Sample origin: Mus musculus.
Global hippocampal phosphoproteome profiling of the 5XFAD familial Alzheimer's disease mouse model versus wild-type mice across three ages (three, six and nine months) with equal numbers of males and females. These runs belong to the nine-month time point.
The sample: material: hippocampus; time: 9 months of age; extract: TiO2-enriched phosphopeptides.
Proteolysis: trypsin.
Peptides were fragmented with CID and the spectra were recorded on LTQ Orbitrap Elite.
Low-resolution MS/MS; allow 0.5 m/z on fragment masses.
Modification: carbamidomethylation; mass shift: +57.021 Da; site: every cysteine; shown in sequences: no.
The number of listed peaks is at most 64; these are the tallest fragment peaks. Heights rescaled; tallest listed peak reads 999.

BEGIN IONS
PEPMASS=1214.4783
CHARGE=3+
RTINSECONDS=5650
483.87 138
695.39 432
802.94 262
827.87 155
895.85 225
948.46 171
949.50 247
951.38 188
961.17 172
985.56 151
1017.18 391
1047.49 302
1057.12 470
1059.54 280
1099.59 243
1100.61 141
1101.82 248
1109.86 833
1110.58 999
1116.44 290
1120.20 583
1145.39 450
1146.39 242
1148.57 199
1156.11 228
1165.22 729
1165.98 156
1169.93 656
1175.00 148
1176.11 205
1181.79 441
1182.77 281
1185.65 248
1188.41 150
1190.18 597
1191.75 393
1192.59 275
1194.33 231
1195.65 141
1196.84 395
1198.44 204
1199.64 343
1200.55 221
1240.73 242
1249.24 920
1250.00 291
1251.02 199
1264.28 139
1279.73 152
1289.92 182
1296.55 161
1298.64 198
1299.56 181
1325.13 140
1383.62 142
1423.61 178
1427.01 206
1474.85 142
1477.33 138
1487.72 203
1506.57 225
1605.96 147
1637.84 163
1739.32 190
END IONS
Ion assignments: 695.39 [y_6] | 1099.59 [y_10] | 802.94 [y_14 2+] | 895.85 [y_16 2+] | 1017.18 [y_19 2+] | 1109.86 [y_21 2+] | 1191.75 [y_22 2+] | 1249.24 [y_23 2+] | 1298.64 [y_24 2+] | 1145.39 [b_9] | 1423.61 [b_11] | 1047.49 [b_9-H3PO4] | 1739.32 [b_31-H2O 2+] | 1181.79 [prec-H3PO4 3+] | 1100.61 [y_10 isotope] | 1146.39 [b_9 isotope]
Putative IDs:
  (-17.03)-QQES(+79.97)DDS(+79.97)LVDYGEGGEGQFNEDGSFIGQYTVK	fairly high, 85%
  something unlisted	very low, 15%
Modifications: cyclisation to pyroglutamate on the N-terminus, phosphorylation on S4 and phosphorylation on S7
Matched intensity: 32%
Bonds covered: 9 of 31
Protein match: Neurofascin (Nfasc, Q810U3)
Location: 1184-1215
Neutral mass: 3640.413 Da